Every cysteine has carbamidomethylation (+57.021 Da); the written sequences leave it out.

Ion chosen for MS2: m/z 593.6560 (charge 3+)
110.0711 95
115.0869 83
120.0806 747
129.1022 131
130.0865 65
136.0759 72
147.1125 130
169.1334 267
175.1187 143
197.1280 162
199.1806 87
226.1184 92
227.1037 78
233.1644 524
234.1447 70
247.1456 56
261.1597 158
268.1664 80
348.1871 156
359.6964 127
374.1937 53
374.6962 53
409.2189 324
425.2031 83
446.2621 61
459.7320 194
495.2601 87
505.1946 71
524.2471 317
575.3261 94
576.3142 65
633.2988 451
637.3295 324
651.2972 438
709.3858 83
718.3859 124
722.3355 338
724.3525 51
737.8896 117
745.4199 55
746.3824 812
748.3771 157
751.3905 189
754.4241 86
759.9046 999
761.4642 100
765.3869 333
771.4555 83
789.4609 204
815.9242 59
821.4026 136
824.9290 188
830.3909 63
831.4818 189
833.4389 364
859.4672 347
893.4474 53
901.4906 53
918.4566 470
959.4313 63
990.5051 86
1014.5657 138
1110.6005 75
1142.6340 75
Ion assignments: 759.9046 (y(13)^2) | 120.0806 (imm(F)) | 233.1644 (a(2)) | 833.4389 (y(14)^2) | 765.3869 (y(6)) | 409.2189 (y(3)) | 637.3295 (y(5)) | 524.2471 (y(4)) | 789.4609 (b(7)) | 751.3905 (y(13)-NH3^2) | 824.9290 (y(14)-NH3^2) | 261.1597 (b(2)) | 175.1187 (y(1)) | 1014.5657 (b(9)) | 761.4642 (a(7)) | 226.1184 (internal PQ) | 990.5051 (y(8)) | 771.4555 (b(7)-H2O) | 709.3858 (y(12)^2) | 1142.6340 (b(10)) | 136.0759 (imm(Y)) | 893.4474 (y(7)) | 374.1937 (y(6)-H2O^2)
Assignment: LFTIRGTPQQIDYAR, very high
Modifications: none; Formula: C80H127N23O23; Calculated mass: 1777.9475 Da; Error: -0.8 ppm; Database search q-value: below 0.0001; Measured neutral mass: 1777.946 Da; Stretches of unproven order: I4-T7, Y13-A14
Apparently also in the isolation window: FAREEIIPVAPEYDK (3+, m/z 592.98): 147.1125 (y(1)) | 425.2031 (y(3)) | 633.2988 (b(5)) | 651.2972 (y(5)) | 722.3355 (y(6)) | 746.3824 (b(6)) | 821.4026 (y(7)) | 859.4672 (b(7)) | 918.4566 (y(8))

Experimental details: The study covers Homo sapiens and Mus musculus. The study asks what sacsin, the protein lost in the neurodegenerative ataxia ARSACS, does in neurons. Endogenous sacsin was immunoprecipitated from SH-SY5Y cells differentiated into neurons, with SACS knockout cells as the negative control, to find its interactors. Label-free proteomics compared cerebella of 5-month-old Sacs knockout and wild-type mice (3 each, each injected twice). Sample details: strain: C57BL/6; material: cerebellum; genotype: wild type; extract: whole tissue lysate (8 M urea); method: Orbitrap Exploris 480. Protease used: trypsin. The method of fragmentation was HCD.